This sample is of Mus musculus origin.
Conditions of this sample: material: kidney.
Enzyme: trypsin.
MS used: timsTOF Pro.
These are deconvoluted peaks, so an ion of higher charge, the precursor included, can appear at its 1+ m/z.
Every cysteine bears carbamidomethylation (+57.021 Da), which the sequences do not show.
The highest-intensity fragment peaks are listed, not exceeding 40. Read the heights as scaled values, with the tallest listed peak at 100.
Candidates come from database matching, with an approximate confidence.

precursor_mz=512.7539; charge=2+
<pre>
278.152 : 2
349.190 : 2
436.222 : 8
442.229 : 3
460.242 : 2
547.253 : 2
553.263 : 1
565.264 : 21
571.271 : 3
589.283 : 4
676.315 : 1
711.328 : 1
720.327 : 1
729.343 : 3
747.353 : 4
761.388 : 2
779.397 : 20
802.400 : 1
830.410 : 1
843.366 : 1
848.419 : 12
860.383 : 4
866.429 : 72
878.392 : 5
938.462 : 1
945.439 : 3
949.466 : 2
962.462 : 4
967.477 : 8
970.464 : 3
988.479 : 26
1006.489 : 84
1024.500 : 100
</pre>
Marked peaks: 278.152 y2+ +MK, 349.190 y3+ +A, 436.222 y4+ +S, 565.264 y5+ +E, 779.397 y6+ +K[+86.0368], 866.429 y7+ +S, 967.477 y8+ +T, 460.242 b4+, 589.283 b5+ +E, 676.315 b6+ +S, 747.353 b7+ +A, 878.392 b8+ +M, 547.253 y5-H2O+, 761.388 y6-H2O+, 848.419 y7-H2O+, 949.466 y8-H2O+, 442.229 b4-H2O+, 571.271 b5-H2O+, 729.343 b7-H2O+, 860.383 b8-H2O+, 1024.500 parent+
Likeliest peptide: GTSK[+86.0368]ESAMK
Est. probability: 0.90
Modifications: hydroxyisobutyrylation on K4; Elemental formula: C41H73N11O17S; Mass error: +2.5 ppm; Matched intensity: 69%; Bonds covered: 8 of 8; Protein's organism: Mus musculus; Measured neutral mass: 1023.493 Da; Stretches of unproven order: none